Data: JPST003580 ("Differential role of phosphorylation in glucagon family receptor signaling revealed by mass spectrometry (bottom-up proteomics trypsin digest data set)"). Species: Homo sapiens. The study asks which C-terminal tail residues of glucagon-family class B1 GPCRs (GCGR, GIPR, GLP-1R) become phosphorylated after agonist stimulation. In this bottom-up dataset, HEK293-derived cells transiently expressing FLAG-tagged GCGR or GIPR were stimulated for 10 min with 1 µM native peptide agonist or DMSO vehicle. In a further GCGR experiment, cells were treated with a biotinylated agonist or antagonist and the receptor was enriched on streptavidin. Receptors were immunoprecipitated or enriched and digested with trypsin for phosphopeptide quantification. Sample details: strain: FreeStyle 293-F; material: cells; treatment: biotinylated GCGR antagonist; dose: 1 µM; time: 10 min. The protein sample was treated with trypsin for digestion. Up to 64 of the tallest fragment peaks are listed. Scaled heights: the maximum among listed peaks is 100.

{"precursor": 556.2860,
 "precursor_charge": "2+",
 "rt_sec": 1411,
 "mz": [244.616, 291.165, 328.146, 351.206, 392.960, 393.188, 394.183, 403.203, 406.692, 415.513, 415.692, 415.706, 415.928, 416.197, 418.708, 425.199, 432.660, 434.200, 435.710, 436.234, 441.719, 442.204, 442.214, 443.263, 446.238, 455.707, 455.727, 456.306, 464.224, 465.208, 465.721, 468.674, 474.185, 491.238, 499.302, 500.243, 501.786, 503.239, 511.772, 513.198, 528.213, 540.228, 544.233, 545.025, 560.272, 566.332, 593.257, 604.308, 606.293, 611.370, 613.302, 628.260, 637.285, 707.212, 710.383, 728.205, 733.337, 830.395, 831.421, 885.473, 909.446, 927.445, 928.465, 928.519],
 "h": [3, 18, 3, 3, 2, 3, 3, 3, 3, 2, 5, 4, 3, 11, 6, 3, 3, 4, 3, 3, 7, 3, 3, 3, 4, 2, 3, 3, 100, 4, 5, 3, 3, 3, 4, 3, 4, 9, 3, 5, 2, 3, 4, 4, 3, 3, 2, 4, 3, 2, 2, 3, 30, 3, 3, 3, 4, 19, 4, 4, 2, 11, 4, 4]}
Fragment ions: [(291.17, "y2"), (503.24, "y4"), (733.34, "y6"), (830.40, "y7"), (415.69, "y7++"), (927.45, "y8"), (464.22, "y8++"), (406.69, "y7-H2O++"), (909.45, "y8-H2O"), (455.71, "y8-NH3++"), (491.24, "y9-NH3++"), (540.23, "int. PETPD"), (637.29, "int. PPETPD")]
Candidate: IAPPETPDSK(+57.02) [0.15]; else IAPPETPD(+57.02)SK [0.15]
Measured neutral mass: 1110.557 Da